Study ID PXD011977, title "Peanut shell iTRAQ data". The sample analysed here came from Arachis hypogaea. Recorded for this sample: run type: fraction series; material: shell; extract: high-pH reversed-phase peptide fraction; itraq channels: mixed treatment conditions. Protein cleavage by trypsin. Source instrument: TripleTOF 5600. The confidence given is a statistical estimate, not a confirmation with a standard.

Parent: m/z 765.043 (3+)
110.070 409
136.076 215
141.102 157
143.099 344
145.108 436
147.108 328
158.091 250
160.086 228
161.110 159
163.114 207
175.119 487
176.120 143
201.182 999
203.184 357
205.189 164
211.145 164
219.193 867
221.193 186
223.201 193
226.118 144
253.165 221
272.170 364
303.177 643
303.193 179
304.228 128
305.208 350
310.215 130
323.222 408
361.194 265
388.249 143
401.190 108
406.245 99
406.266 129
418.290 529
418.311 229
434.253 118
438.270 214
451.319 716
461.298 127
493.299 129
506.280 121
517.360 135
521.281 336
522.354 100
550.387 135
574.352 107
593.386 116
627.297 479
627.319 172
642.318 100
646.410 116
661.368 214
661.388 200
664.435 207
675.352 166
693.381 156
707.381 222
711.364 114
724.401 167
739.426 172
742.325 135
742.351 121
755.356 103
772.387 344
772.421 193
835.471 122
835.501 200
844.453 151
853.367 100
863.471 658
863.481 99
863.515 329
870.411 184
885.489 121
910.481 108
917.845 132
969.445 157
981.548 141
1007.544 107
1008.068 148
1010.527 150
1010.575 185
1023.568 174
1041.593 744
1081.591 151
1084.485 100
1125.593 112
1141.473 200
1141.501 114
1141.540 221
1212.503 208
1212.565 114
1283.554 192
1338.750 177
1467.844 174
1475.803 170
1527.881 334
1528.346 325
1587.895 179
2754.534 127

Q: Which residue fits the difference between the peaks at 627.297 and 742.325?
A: The step is 115.028; aspartate (D) has residue mass 115.027 and matches it.

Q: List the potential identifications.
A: (itraq8)-TSVDGVFAAGDVQDHEWR
Certainty: 99%
Runners-up: none found

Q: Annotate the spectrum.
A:
175.12 y1
361.19 y2
627.30 y4
742.33 y5
969.45 y7
1084.49 y8
1141.50 y9
1283.55 y11
406.27 b1
493.30 b2
707.38 b4
863.48 b6
1010.53 b7
1081.59 b8
158.09 y1-NH3
853.37 y6-NH3
574.35 b3-H2O
110.07 Imm-H
176.12 y1 isotope

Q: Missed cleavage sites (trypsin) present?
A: Missed sites: 0.

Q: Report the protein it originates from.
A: Thioredoxin reductase (Ahy_A06g026789, A0A445CLN0), residues 370 to 387 (shared; other genes: 1).